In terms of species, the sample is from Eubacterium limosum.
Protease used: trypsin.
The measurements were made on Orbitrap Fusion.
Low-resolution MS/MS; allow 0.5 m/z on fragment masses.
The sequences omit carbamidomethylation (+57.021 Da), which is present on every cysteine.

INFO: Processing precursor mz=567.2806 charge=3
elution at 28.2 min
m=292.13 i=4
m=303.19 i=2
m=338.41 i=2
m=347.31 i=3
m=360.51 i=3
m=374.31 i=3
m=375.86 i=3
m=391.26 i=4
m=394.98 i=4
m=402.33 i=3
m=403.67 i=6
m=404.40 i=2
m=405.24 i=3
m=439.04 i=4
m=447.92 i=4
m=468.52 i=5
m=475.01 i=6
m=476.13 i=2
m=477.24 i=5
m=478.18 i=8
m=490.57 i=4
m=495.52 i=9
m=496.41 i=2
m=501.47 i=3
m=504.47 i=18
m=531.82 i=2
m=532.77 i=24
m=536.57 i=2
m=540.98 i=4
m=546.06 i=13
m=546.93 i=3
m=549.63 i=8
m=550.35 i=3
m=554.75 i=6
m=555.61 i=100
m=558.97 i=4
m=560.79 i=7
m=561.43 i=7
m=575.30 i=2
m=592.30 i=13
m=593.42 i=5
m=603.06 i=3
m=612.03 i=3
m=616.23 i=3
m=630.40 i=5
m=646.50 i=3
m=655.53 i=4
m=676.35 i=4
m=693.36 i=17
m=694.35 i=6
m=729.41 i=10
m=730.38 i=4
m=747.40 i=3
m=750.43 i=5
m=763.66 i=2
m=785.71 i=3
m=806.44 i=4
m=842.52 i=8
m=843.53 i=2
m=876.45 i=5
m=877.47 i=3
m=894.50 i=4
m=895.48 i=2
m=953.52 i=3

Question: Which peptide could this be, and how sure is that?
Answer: EDKNFLFLTNSSER - 99%

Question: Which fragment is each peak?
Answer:
y(3): 391.26
y(4): 478.18
y(5): 592.30
y(6): 693.36
y(7): 806.44
y(8): 953.52
b(6): 747.40
b(7): 894.50
b(8)(2+): 504.47
b(6)-H2O: 729.41
b(8)-H2O(2+): 495.52
b(9)-H2O(2+): 546.06
y(5)+i: 593.42
y(6)+i: 694.35
b(7)+i: 895.48

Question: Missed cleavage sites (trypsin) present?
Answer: Yes, 1; the enzyme did not cut after K3.

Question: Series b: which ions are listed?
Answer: b6, b7 and b8.

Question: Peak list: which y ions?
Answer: y3, y4, y5, y6, y7 and y8.

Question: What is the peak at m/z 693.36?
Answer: The peak at m/z 693.36 comes from y(6), that is, the last 6 residues (TNSSER), charge 1+.